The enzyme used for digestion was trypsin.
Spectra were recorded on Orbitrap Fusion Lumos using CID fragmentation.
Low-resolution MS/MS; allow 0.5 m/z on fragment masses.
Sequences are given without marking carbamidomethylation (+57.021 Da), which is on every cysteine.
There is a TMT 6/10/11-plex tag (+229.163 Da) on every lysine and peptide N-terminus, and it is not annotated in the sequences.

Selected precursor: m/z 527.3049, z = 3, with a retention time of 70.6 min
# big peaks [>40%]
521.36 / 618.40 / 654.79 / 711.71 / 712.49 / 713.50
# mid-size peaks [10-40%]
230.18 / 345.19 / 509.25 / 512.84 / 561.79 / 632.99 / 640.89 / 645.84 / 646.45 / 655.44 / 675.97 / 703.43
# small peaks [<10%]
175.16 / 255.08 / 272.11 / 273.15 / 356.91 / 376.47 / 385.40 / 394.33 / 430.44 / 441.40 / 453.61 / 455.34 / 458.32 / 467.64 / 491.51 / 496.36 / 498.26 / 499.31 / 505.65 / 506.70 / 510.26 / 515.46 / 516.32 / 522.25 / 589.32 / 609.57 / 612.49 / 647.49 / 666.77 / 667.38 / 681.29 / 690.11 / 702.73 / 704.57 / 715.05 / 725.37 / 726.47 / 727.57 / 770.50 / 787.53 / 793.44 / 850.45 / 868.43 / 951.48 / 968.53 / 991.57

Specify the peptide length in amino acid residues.
10 residues long.

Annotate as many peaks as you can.
y(1)+ at 175.16, y(2)+ at 272.11, y(5)+ at 787.53, y(5)++ at 394.33, y(7)+ at 991.57, y(7)++ at 496.36, y(8)++ at 561.79, y(9)++ at 618.40, b(1)+ at 345.19, b(2)+ at 458.32, b(3)+ at 589.32, b(4)+ at 646.45, b(5)+ at 793.44, b(6)+ at 850.45, b(7)+ at 951.48, b(8)++ at 654.79, b(9)++ at 703.43, y(2)-NH3+ at 255.08, y(4)-NH3+ at 713.50, y(5)-NH3+ at 770.50, b(8)-H2O++ at 645.84, prec-H2O+++ at 521.36, b(4)+ isotope at 647.49

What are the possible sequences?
{"DLMGFGTKPR": "99%"}